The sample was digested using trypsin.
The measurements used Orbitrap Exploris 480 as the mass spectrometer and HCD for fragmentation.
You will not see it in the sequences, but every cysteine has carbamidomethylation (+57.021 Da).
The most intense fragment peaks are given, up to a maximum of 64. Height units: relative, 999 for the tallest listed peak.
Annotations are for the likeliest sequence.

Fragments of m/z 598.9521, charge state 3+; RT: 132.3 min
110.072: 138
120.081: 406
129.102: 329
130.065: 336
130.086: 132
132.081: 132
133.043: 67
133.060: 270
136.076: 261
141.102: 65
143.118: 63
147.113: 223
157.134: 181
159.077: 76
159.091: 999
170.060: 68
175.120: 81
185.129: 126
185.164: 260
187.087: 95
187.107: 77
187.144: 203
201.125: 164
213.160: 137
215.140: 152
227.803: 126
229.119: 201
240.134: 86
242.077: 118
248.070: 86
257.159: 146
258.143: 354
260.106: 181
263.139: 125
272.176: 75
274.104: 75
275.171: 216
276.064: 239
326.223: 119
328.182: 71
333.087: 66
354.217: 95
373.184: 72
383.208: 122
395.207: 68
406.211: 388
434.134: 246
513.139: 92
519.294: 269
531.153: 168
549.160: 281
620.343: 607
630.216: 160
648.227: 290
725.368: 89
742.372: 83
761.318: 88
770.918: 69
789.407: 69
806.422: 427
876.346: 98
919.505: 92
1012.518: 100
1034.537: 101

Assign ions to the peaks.
147.113,y1
275.171,y2
406.211,y3
519.294,y4
620.343,y5
806.422,y6
919.505,y7
1034.537,y8
276.064,b2
333.087,b3
434.134,b4
549.160,b5
648.227,b6
761.318,b7
876.346,b8
129.102,y1-H2O
130.086,y1-NH3
257.159,y2-H2O
258.143,y2-NH3
531.153,b5-H2O
630.216,b6-H2O
248.070,a2
159.077,internal GT
185.164,internal VL-CO
187.144,internal TL-CO
201.125,internal LD-CO
213.160,internal VL
215.140,internal TL
229.119,internal LD
260.106,internal MQ
274.104,internal GTD
133.043,imm C(cam)
159.091,imm W

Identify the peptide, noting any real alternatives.
DCGTDVLDLWTLMQK [99%]